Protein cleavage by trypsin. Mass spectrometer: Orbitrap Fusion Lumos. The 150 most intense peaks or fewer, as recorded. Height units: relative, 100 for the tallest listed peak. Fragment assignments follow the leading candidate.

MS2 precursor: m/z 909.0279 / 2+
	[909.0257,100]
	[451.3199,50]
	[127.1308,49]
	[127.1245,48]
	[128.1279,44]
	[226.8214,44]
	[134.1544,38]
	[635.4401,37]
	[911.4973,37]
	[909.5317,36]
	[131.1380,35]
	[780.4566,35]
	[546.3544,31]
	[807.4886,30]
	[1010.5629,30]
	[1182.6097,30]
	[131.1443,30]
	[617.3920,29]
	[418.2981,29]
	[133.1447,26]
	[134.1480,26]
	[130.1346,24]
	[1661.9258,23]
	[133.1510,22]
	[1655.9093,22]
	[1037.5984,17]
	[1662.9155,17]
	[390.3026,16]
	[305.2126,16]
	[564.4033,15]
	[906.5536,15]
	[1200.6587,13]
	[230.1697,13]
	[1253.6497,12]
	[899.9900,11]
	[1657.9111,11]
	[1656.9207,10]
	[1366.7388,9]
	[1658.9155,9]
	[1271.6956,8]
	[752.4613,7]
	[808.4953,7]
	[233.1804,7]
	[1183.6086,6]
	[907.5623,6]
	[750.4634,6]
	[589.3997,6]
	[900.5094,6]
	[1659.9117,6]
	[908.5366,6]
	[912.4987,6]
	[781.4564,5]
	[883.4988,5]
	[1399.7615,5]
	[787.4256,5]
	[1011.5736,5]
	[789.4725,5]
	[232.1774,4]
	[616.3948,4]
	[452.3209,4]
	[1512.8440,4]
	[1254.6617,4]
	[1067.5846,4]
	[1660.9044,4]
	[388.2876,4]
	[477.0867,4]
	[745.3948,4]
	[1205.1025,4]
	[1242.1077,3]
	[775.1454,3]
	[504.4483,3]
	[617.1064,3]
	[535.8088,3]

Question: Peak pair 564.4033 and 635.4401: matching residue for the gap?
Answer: gap=71.0368; residue=alanine (A); residue mass=71.0371

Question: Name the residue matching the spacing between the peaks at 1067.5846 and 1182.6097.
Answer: A difference of 115.0251 is observed; it matches aspartate (D), residue mass 115.0269.

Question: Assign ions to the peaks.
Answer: 127.1245 [tag reporter] | 127.1308 [tag reporter] | 128.1279 [tag reporter] | 130.1346 [tag reporter] | 131.1380 [tag reporter] | 131.1443 [tag reporter] | 133.1447 [tag reporter] | 133.1510 [tag reporter] | 134.1480 [tag reporter] | 134.1544 [tag reporter] | 305.2126 [cleaved tag] | 390.3026 [a1] | 418.2981 [b1] | 451.3199 [y1] | 452.3209 [y1 13C] | 546.3544 [b2] | 564.4033 [y2] | 589.3997 [a3] | 617.3920 [b3] | 635.4401 [y3] | 750.4634 [y4] | 752.4613 [a4] | 780.4566 [b4] | 781.4564 [b4 13C] | 789.4725 [y5-H2O] | 807.4886 [y5] | 808.4953 [y5 13C] | 883.4988 [a5] | 900.5094 [prec-NH3++] | 906.5536 [y6] | 907.5623 [y6 13C] | 909.0257 [prec++] | 909.5317 [prec++ 13C] | 911.4973 [b5] | 912.4987 [b5 13C] | 1010.5629 [b6] | 1011.5736 [b6 13C] | 1037.5984 [y7] | 1067.5846 [b7] | 1182.6097 [b8] | 1183.6086 [b8 13C] | 1200.6587 [y8] | 1253.6497 [b9] | 1254.6617 [b9 13C] | 1271.6956 [y9] | 1366.7388 [b10] | 1399.7615 [y10]

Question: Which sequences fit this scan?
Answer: [+304.2071]-LQAYMVGDALK[+304.2071] - 99%